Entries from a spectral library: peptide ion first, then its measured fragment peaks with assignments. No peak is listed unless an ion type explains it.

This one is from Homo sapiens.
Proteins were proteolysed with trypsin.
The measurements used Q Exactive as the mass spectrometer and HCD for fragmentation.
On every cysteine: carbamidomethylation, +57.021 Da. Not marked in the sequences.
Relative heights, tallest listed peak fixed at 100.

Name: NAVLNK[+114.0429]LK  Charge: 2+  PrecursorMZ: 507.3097
129.103	30	y1-H2O
130.087	17	y1-NH3
143.118	25	internal AV-CO
147.113	22	y1
158.093	100	a2
169.061	3	b2-NH3
171.113	9	internal AV
185.165	21	internal VL-CO
186.088	80	b2
213.160	7	internal VL
257.161	8	a3
260.198	8	y2
267.145	9	b3-H2O
268.130	15	b3-NH3
285.156	51	b3
328.234	4	internal K[+114.0429]L-CO
356.230	11	internal K[+114.0429]L
357.189	12	internal NK[+114.0429]
470.273	27	internal LNK[+114.0429]
502.336	19	y3
569.342	6	internal VLNK[+114.0429]
583.358	11	internal LNK[+114.0429]L
599.352	7	y4-NH3
616.380	35	y4
712.439	4	y5-NH3
729.464	75	y5
828.533	45	y6
Probability correct: 0.99

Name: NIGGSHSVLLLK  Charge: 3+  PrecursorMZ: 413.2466
110.072	75	Imm-H
129.103	78	y1-H2O
130.087	62	y1-NH3
147.113	71	y1
200.140	100	a2
228.135	9	b2
260.197	29	y2
275.126	7	b6-NH3²⁺
300.192	11	internal SVL
373.282	10	y3
405.267	9	y7²⁺
486.366	14	y4
496.800	7	y10-H2O²⁺
505.805	23	y10²⁺
672.467	12	y6
Probability correct: 0.99